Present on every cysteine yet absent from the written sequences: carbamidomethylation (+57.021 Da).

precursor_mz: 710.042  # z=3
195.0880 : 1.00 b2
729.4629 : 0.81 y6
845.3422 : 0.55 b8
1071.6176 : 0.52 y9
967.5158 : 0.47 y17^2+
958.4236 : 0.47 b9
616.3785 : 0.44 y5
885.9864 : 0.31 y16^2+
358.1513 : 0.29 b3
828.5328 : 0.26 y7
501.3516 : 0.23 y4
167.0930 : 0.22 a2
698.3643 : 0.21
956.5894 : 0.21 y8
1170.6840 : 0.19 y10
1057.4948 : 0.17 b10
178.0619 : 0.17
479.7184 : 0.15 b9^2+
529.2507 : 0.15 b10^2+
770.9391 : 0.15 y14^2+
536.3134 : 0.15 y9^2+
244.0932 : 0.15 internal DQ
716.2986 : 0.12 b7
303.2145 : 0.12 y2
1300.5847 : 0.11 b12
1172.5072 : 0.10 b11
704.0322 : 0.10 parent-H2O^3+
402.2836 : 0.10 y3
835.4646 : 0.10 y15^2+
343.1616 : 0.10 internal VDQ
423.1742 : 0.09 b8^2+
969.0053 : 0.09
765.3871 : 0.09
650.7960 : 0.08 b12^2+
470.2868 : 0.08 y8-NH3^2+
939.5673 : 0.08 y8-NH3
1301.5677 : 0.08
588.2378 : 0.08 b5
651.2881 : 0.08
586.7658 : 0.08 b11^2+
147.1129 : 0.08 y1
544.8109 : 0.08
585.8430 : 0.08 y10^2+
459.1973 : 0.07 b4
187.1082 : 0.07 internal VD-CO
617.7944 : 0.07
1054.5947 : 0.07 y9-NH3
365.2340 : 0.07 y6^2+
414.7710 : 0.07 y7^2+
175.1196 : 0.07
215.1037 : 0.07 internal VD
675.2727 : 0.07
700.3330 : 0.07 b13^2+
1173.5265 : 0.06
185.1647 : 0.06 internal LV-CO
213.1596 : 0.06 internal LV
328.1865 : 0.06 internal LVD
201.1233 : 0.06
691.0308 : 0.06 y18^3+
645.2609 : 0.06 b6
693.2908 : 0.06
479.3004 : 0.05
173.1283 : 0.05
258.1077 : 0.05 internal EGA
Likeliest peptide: GHYTEGAELVDQVLDVVRK
How sure: 99%
Modifications: none | Molecular formula: C93H150N26O31 | Share of listed intensity explained: 88% | Order taken from the database: none

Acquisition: Species in the dataset: Caenorhabditis briggsae and Pristionchus pacificus. Conditions of this sample: material: whole animals (gravid adults); genotype: wild type; treatment: IgG control (rabbit IgG); time: adult; extract: immunoprecipitation. Digested with trypsin. The measurements used Q Exactive Plus as the mass spectrometer and HCD for fragmentation.